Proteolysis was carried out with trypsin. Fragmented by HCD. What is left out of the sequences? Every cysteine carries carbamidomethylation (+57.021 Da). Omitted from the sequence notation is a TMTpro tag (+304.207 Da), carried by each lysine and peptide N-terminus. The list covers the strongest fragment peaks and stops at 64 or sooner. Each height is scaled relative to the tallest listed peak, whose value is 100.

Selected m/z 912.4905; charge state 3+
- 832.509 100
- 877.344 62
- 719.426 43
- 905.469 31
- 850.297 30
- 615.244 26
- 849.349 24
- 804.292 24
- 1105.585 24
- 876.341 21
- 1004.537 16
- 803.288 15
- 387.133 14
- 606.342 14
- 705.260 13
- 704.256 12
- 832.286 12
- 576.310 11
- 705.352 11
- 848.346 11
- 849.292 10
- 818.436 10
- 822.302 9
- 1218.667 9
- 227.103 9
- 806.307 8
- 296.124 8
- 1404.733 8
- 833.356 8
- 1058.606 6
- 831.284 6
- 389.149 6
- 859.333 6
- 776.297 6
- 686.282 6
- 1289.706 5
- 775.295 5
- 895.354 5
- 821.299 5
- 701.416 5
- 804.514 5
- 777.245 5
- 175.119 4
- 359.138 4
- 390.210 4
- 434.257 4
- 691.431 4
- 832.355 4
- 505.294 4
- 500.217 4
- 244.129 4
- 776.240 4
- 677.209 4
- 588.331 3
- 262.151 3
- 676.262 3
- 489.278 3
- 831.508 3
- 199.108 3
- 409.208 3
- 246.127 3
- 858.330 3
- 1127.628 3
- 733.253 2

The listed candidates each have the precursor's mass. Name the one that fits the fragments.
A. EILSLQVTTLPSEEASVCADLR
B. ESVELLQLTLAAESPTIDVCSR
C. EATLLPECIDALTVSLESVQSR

C, i.e. EATLLPECIDALTVSLESVQSR.

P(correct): 99%
Peak labels: 175.12 is y1, 199.11 is int(PE-CO), 227.10 is int(PE), 262.15 is y2, 387.13 is int(PEC), 389.15 is int(CID), 390.21 is y3, 434.26 is b1, 489.28 is y4, 500.22 is int(LPEC), 505.29 is b2, 576.31 is y5, 588.33 is b3-H2O, 606.34 is b3, 615.24 is int(PECID), 686.28 is int(PECIDA), 691.43 is a4, 701.42 is b4-H2O, 705.35 is y6, 719.43 is b4, 804.51 is a5, 818.44 is y7, 832.51 is b5, 905.47 is y8, 1004.54 is y9, 1058.61 is b7, 1105.59 is y10, 1218.67 is y11, 1289.71 is y12, 1404.73 is y13